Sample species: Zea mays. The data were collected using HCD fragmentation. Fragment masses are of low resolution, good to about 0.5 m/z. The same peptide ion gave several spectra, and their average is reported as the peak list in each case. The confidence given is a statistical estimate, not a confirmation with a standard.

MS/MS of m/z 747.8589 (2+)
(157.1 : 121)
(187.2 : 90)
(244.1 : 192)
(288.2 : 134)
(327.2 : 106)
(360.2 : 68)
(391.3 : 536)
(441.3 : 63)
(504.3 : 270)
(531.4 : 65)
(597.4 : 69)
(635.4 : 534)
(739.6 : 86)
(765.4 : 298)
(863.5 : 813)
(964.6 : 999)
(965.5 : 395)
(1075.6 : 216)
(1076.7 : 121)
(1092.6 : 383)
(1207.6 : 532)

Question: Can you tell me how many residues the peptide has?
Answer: A total of 13 residues.

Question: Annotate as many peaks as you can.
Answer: {"157.1": "b2-H2O", "288.2": "b3", "391.3": "y3", "504.3": "y4", "531.4": "b5", "635.4": "y5", "863.5": "y7", "964.6": "y8", "965.5": "y8 iso1", "1075.6": "y9-NH3", "1076.7": "y9-NH3 iso1", "1092.6": "y9", "1207.6": "y10"}

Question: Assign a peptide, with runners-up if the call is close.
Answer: SSLDQTVEMISER
Reliability: high, 99%

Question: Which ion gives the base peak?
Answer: m/z 964.6 is due to y8, that is, the last 8 residues (TVEMISER), charge 1+.

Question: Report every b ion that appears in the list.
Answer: b3 and b5.

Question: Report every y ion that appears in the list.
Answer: y3, y4, y5, y7, y8, y9 and y10.

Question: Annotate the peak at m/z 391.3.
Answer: m/z 391.3 corresponds to y3, i.e. the last 3 residues (SER), charge 1+.